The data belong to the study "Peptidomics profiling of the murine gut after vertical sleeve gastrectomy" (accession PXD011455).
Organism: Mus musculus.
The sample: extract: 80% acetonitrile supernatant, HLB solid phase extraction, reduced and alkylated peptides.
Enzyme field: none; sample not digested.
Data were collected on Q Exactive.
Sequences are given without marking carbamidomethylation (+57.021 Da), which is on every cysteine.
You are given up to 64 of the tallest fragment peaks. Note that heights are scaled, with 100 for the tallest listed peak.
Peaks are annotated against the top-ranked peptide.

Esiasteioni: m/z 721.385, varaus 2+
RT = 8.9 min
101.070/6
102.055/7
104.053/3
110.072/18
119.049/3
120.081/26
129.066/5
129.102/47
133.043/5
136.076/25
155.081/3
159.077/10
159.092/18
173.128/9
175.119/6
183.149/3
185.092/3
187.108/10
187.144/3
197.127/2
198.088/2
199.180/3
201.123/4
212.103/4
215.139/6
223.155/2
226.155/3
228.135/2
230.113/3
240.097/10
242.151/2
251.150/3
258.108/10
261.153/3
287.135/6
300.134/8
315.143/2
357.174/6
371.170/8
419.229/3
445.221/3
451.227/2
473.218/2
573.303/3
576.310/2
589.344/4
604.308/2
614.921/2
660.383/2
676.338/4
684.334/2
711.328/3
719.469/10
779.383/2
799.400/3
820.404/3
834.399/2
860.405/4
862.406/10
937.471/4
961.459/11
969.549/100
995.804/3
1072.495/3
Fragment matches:
187.108  y2 +PA
969.549  y9
159.077  b2 +SA
230.113  b3 +A
287.135  b4 +G
473.218  b5 +W
212.103  b3-H2O
445.221  a5
315.143  internal AGW
136.076  imm. Y
159.092  imm. W
Likeliest peptide: SAAGWPGYVRPLPA - 0.85 / none of these - 0.15
Modifications: none
Molecular formula: C68H100N18O17
Calculated monoisotopic mass: 1440.7514 Da
Bond coverage: 5 of 13
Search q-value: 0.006
Organism: Mus musculus
Order taken from the database: S1-A2, P6-L12, P13-A14